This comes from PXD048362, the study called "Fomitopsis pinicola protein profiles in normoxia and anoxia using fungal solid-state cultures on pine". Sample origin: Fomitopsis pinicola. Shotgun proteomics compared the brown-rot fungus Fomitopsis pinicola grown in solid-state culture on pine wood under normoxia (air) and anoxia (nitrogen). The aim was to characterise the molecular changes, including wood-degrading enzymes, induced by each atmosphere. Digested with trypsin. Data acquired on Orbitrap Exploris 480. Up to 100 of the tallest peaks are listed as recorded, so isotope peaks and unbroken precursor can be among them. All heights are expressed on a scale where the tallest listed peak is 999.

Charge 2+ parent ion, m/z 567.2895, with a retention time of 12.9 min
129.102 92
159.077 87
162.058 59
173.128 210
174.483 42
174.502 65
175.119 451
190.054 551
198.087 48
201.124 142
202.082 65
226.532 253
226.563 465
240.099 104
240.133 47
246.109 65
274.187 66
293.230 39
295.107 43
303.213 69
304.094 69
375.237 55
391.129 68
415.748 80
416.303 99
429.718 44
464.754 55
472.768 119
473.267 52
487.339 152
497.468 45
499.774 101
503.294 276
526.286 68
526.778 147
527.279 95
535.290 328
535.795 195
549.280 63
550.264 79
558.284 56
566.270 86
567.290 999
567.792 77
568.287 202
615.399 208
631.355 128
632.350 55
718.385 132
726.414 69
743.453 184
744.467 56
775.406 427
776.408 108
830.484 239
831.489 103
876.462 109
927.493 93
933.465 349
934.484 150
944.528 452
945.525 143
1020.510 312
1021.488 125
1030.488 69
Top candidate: [+42.0106]-M[+15.9949]NSQQALKR
Conf.: confident
Formula: C45H80N16O16S | Mass error: -1.3 ppm | Backbone bonds with an ion: 8 of 8 | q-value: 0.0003 | From protein: Prohibitin (FOMPIDRAFT_1021463, S8G4B0)
Ions assigned:
y1: 175.119
y2: 303.213
y3: 416.303
y4: 487.339
y5: 615.399
y6: 743.453
y7: 830.484
y7^2: 415.748
y8: 944.528
y8^2: 472.768
b1: 190.054
b2: 304.094
b3: 391.129
y8-17: 927.493
b2-64: 240.099
a1: 162.058
precursor-64^2: 535.290
precursor-18^2: 558.284
precursor^2: 567.290
y8^2 M+1: 473.267
precursor-64^2 M+1: 535.795
precursor^2 M+1: 567.792
y7 M+1: 831.489
y8 M+1: 945.525
Likely interfering peptide: LSGTGSQGATVR (2+, m/z 567.30): b2 201.124, y2 274.187, y3 375.237, y5 503.294, y6 631.355, y7 718.385, y8 775.406, y11 1020.510